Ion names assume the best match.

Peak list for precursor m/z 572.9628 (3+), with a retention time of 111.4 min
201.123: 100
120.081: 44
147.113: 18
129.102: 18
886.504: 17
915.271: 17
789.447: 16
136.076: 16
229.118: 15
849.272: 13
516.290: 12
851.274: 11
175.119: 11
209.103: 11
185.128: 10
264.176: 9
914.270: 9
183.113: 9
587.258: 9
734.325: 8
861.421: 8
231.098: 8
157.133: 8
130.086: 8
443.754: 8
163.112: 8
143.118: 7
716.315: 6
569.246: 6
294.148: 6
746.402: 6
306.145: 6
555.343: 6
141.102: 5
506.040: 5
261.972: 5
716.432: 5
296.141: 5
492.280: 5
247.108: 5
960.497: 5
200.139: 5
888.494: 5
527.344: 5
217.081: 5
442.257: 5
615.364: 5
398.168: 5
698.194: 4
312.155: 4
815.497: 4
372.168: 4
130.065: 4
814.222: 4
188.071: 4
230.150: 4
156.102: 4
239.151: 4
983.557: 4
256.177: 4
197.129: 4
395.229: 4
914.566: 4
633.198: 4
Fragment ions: 120.081: immonium F, 147.113: y1, 129.102: y1-H2O, 886.504: y8, 789.447: y7, 136.076: immonium Y, 209.103: b2, 587.258: b5, 734.325: b6, 130.086: y1-NH3, 443.754: y8²⁺, 716.315: b6-H2O, 569.246: b5-H2O, 492.280: y9²⁺, 372.168: b3, 983.557: y9, 395.229: y7²⁺
Plausible peptides: {"AHYQSFPPPVADFIK": "99%"}
Modified residues: none
Chemical formula: C83H117N19O21
Mass error: -0.3 ppm
Intensity explained: 33%
Bond coverage: 7 of 14
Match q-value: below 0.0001
Order not fixed by the main ion series: A1-H2, Q4-S5, P9-I14

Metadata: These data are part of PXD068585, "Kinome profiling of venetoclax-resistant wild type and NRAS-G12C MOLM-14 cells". The sample is from Homo sapiens. The study asks how acute myeloid leukemia cells become resistant to venetoclax and gilteritinib, with RAS pathway stimulation as the suspected cause. Kinome profiling by multiplexed kinase inhibitor bead enrichment compared MOLM-14 cells with wild type or G12C-mutant NRAS, either treatment-naive or venetoclax resistant. Cell lysates (1 mg protein) enriched on multiplexed kinase inhibitor beads, eluted, reduced/alkylated, trypsin digested, C18 desalted; 120-min C18 nanoLC gradient, Orbitrap DDA (HCD, 20 dependent scans). Experimental condition: strain: MOLM-14; material: cells; genotype: NRAS G12C; extract: multiplexed kinase inhibitor bead enrichment. The proteins were cleaved with trypsin. The instrument in this experiment was Q Exactive HF; ions were fragmented by HCD.